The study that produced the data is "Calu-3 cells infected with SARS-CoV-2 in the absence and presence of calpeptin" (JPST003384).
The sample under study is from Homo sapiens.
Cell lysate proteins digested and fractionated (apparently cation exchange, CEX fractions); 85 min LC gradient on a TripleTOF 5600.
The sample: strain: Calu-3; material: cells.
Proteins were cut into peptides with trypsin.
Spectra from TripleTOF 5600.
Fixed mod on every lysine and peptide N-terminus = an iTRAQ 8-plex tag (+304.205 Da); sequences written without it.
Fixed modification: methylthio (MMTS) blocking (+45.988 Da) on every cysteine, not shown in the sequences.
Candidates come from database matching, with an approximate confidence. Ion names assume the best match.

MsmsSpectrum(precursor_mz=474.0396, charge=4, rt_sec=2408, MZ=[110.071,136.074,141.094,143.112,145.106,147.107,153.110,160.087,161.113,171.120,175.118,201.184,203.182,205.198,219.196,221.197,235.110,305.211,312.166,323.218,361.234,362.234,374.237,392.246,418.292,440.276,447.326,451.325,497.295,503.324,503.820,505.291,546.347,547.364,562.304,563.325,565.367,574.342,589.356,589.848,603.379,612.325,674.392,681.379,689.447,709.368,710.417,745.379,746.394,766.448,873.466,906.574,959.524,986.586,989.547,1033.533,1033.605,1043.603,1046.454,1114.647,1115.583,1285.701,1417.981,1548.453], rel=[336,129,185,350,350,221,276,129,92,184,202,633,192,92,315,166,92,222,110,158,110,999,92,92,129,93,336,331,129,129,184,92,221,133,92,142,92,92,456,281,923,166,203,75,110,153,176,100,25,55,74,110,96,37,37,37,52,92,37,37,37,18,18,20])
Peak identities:
451.325,y1+
906.574,y5+
503.324,y6++
589.356,y8++
674.392,y10++
766.448,y12++
362.234,b1+
546.347,b3+
603.379,b4+
447.326,a2+
Potential peptides:
#1 GLAGLGDVAEVRK: 99%
Modifications: only the fixed ones
Molecular formula: C69[13C]14H145N23[15N]2O24
Theoretical neutral mass: 1892.1305 Da
Mass error: -0.6 ppm
Explained intensity: 33%
Bonds covered: 7 of 12
Protein match: Glycogen phosphorylase, brain form (PYGB, P11216)
Protein positions: 18-30
Organism: Homo sapiens
Stretches of unproven order: L2-A3, G6-D7, A9-R12